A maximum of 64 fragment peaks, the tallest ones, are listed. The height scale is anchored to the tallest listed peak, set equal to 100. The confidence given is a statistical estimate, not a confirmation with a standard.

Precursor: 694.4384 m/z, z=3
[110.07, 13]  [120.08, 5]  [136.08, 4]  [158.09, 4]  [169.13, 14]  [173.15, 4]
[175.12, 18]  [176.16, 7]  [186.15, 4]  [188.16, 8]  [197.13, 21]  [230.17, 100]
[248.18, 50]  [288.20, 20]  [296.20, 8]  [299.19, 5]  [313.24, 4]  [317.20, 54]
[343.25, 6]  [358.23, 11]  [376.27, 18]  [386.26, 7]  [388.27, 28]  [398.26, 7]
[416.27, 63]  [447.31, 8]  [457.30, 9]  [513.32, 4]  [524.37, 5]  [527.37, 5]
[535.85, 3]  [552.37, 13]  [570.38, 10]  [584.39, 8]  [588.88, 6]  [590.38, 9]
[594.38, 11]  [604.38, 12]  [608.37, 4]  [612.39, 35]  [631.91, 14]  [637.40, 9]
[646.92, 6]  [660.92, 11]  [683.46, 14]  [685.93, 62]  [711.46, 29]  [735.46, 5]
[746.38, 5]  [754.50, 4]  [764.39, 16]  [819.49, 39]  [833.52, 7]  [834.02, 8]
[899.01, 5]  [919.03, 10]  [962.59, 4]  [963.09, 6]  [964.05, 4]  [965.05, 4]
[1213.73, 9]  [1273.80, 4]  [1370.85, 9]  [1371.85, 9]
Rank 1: [TMT6plex]-SVPVVPPK[TMT6plex]PQFAK[TMT6plex]
Confidence: 99%
Next best: none
Modifications: a TMT 6/10/11-plex tag on the N-terminus, a TMT 6/10/11-plex tag on K8 and a TMT 6/10/11-plex tag on K13
Theoretical neutral mass: 2080.3017 Da
Precursor error: -4.0 ppm
Protein: Rho GTPase-activating protein 30 (Arhgap30, Q640N3)
Protein positions: 939-951
Peak labels:
* 120.08 = imm. F
* 169.13 = internal-VP-CO
* 197.13 = internal-VP
* 230.17 = cleaved tag
* 296.20 = internal-VPV
* 317.20 = b1
* 376.27 = y1
* 388.27 = a2
* 398.26 = b2-H2O
* 416.27 = b2
* 447.31 = y2
* 513.32 = b3
* 552.37 = internal-PPK[TMT6plex]
* 584.39 = a4
* 588.88 = y6++
* 594.38 = y3
* 612.39 = b4
* 631.91 = b8++
* 637.40 = y7++
* 683.46 = a5
* 685.93 = y8++
* 711.46 = b5
* 735.46 = y9++
* 819.49 = y5
* 833.52 = y11++
* 834.02 = y11++ isotope
* 1273.80 = y7
* 1370.85 = y8
* 1371.85 = y8 isotope

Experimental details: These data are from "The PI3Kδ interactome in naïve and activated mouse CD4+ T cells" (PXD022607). Source species: Mus musculus. Sample details: material: CD4+ T cell blasts; extract: streptavidin affinity purification; mixed: p110δ-AviTag vs control pull-down, unstimulated vs TCR-stimulated. Digestion: trypsin. Instrument and fragmentation method: Q Exactive Plus, HCD.